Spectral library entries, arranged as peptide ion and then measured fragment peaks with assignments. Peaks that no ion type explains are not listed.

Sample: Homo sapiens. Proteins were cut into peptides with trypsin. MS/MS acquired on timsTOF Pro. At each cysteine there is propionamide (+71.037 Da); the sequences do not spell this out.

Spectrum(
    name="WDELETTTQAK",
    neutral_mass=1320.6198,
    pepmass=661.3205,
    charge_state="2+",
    peakList=[(274.117, 68, "a2"), (302.116, 139, "b2"), (346.206, 120, "y3"), (358.162, 133, "int DEL"), (431.155, 346, "b3"), (447.257, 257, "y4"), (544.242, 117, "b4"), (548.300, 249, "y5"), (632.322, 109, "y6-NH3"), (649.353, 1000, "y6"), (778.397, 920, "y7"), (891.482, 564, "y8"), (1002.519, 62, "y9-H2O"), (1020.519, 321, "y9"), (1117.527, 64, "y10-H2O"), (1135.545, 596, "y10")]
)
Posterior probability: 0.99

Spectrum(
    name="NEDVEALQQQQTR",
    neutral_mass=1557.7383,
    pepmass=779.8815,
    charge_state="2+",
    peakList=[(226.081, 122, "b2-H2O"), (244.094, 246, "b2"), (359.120, 375, "b3"), (458.192, 215, "b4"), (532.284, 549, "y4"), (569.219, 110, "b5-H2O"), (587.230, 347, "b5"), (658.275, 311, "b6"), (660.338, 212, "y5"), (788.399, 1000, "y6"), (884.449, 141, "y7-NH3"), (901.485, 513, "y7"), (955.495, 132, "y8-NH3"), (972.520, 674, "y8"), (1101.560, 400, "y9")]
)
Posterior probability: 0.99

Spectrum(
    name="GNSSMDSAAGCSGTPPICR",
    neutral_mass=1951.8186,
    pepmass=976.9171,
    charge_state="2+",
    peakList=[(349.164, 54, "y2"), (477.179, 98, "b5"), (559.301, 41, "y4"), (592.201, 48, "b6"), (656.354, 920, "y5"), (662.208, 47, "b7-NH3"), (732.264, 27, "b8-H2O"), (750.272, 131, "b8"), (814.423, 119, "y7"), (821.311, 52, "b9"), (822.313, 54, "b9 isotope"), (901.452, 172, "y8"), (1075.504, 38, "y9"), (1132.522, 233, "y10"), (1203.559, 141, "y11"), (1279.458, 70, "b14-H2O"), (1297.478, 193, "b14"), (1476.650, 44, "y14"), (1952.830, 1000, "parent")]
)
Posterior probability: 0.99

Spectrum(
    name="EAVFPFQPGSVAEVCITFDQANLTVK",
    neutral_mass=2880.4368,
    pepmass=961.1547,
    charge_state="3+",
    peakList=[(282.144, 87, "b3-H2O"), (300.154, 138, "b3"), (347.233, 114, "y3"), (447.223, 237, "b4"), (541.263, 262, "int PGSVAE"), (568.798, 179, "y10++"), (574.351, 99, "y5"), (645.393, 391, "y6"), (691.344, 298, "b6"), (773.455, 256, "y7"), (819.401, 558, "b7"), (888.477, 496, "y8"), (1035.549, 630, "y9"), (1136.596, 1000, "y10"), (1141.571, 117, "b11-H2O"), (1159.580, 83, "b11"), (1230.617, 375, "b12"), (1291.640, 283, "y23++"), (1359.651, 94, "b13"), (1423.713, 327, "y12"), (1458.708, 80, "b14"), (2320.153, 207, "y21-H2O")]
)
Posterior probability: 0.99